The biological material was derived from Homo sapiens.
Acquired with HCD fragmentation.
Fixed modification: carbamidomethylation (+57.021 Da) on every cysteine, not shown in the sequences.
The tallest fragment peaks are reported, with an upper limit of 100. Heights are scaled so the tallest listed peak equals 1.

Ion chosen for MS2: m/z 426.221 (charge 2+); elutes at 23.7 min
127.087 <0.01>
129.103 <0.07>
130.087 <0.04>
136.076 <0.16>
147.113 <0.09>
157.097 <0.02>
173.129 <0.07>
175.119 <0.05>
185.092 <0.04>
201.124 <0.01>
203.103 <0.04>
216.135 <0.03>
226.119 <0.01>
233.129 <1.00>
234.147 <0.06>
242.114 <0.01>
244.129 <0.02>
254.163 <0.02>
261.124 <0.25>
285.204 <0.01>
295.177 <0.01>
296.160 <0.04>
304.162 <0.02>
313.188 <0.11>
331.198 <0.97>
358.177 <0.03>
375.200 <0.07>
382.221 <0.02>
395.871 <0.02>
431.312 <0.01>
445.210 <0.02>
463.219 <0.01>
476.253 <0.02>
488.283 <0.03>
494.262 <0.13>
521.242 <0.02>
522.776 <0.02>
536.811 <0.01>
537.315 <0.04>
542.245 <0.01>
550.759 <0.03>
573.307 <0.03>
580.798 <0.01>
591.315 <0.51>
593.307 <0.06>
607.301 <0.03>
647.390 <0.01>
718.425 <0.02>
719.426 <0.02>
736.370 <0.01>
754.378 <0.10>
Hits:
1. PYPYPSK, confident
Modified residues: none | Theoretical neutral mass: 850.4225 Da | Intensity explained: 84% | Backbone bonds with an ion: 6 of 6 | From protein: Thioredoxin-related transmembrane protein 1 (TMX1, Q9H3N1) | Position in protein: 216-222 | Measured neutral mass: 850.427 Da | Order not shown by the fragments: none
Peak assignments: 129.103 (y1-H2O) | 130.087 (y1-NH3) | 136.076 (Imm-Y) | 147.113 (y1) | 157.097 (internal-PS-CO) | 185.092 (internal-PS) | 216.135 (y2-H2O) | 233.129 (a2) | 234.147 (y2) | 261.124 (b2) | 296.160 (y5 2+) | 313.188 (y3-H2O) | 331.198 (y3) | 358.177 (b3) | 445.210 (internal-PYPS) | 476.253 (y4-H2O) | 494.262 (y4) | 521.242 (b4) | 573.307 (y5-H2O) | 591.315 (y5) | 736.370 (y6-H2O) | 754.378 (y6)